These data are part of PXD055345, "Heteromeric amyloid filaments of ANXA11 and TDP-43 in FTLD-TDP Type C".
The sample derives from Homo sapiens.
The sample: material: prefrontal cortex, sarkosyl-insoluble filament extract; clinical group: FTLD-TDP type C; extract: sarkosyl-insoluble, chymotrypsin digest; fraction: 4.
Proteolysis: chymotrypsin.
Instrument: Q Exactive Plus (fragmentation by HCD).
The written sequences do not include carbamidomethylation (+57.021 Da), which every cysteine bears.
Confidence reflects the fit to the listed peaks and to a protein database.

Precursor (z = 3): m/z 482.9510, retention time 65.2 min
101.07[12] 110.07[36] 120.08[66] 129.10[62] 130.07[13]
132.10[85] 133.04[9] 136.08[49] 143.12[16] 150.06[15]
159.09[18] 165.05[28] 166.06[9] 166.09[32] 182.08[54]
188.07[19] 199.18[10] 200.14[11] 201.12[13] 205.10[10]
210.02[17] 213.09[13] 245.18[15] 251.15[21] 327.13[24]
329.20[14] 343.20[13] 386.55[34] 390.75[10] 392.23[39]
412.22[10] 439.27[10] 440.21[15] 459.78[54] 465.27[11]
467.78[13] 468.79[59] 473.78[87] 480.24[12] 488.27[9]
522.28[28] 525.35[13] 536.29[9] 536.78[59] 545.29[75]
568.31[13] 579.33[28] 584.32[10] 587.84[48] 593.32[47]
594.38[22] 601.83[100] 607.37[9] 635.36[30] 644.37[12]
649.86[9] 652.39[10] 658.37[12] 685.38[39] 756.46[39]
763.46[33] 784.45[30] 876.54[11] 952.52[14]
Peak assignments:
132.10 → y_1
245.18 → y_2
251.15 → b_2
522.28 → b_4
635.36 → b_5
763.46 → b_6
488.27 → b_8^2+
545.29 → b_9^2+
601.83 → b_10^2+
658.37 → b_11^2+
536.29 → b_9-H2O^2+
536.78 → b_9-NH3^2+
593.32 → b_10-NH3^2+
649.86 → b_11-NH3^2+
607.37 → a_5
327.13 → int(PDN)
440.21 → int(PDNL)
110.07 → imm. H
Peptide matches: {"IHRDIKPDNLLL": "70%", "IHRDIKPDNILI": "25%"}